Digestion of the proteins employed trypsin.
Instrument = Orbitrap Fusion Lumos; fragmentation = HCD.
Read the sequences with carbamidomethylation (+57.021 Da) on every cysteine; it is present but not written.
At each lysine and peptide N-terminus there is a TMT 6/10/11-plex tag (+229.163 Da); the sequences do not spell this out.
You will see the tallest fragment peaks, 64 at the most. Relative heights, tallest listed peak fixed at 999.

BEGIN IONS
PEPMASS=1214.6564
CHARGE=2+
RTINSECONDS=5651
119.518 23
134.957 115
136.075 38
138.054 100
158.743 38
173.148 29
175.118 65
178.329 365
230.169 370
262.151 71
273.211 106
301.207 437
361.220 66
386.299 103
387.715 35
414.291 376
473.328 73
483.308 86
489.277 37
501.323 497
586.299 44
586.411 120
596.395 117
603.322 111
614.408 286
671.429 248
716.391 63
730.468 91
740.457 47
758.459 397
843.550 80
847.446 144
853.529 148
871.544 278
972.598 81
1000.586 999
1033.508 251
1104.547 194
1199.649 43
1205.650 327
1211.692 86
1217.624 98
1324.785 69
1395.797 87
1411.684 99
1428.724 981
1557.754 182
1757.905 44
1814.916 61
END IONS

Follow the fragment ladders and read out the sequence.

Precursor (2+) at m/z 1214.6564: neutral mass 2427.298 Da.

The y series goes from the C-terminus, and its starting value is water plus a proton (19.018):
y1 175.118: +156.100 = R
y2 262.151: +87.033 = S
y3 361.220: +99.069 = V
y4 489.277: +128.057 = Q
y5 603.322: +114.045 = N
y7 847.446: +244.124 = possibly F + P, or L/I + M (order not shown)
y ion 1033.508: +186.062 = possibly W, or A + D, or E + G (order not shown)
y ion 1104.547: +71.039 = A
y ion 1217.624: +113.077 = L/I
y ion 1428.724: +211.100 = possibly N + P (order not shown)
y ion 1557.754: +129.030 = E
Subtract the last y ion from the whole peptide (MH+): 870.55 = residues not identified by this step

b ladder as read from the N-terminus, with a proton (1.007) as the base:
b1 301.207: +300.200 = A with the terminal +229.16
b2 414.291: +113.084 = L/I
b3 501.323: +87.032 = S
b4 614.408: +113.085 = L/I
b5 671.429: +57.021 = G
b6 758.459: +87.030 = S
b7 871.544: +113.085 = L/I
b8 1000.586: +129.042 = E
b10 1211.692: +211.106 = possibly N + P (order not shown)
b12 1395.797: +184.105 = possibly A + L/I (order not shown)

What the steps support is ALSLGSLE[gap 211.106]LA[gap 186.062][gap 244.124]NQVSR; they leave the rest open. I and L are not distinguished.

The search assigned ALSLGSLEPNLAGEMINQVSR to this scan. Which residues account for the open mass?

PN accounts for the 211.106 gap (calc. 211.096).
GE accounts for the 186.062 gap (calc. 186.064).
MI accounts for the 244.124 gap (calc. 244.125).
Calculated mass 2427.299 Da; observed 2427.298 Da.

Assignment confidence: very strong, 99%
Interpreted peaks: y1 at 175.118; cleaved tag at 230.169; y2 at 262.151; a1 at 273.211; b1 at 301.207; y3 at 361.220; a2 at 386.299; b2 at 414.291; a3 at 473.328; b3-H2O at 483.308; y4 at 489.277; b3 at 501.323; y5-NH3 at 586.299; a4 at 586.411; b4-H2O at 596.395; y5 at 603.322; b4 at 614.408; b5 at 671.429; a6 at 730.468; b6-H2O at 740.457; b6 at 758.459; a7 at 843.550; y7 at 847.446; b7-H2O at 853.529; b7 at 871.544; a8 at 972.598; b8 at 1000.586; y9 at 1033.508; y10 at 1104.547; precursor-H2O 2+ at 1205.650; b10 at 1211.692; y11 at 1217.624; b12 at 1395.797; y13 at 1428.724; y14 at 1557.754; y17 at 1814.916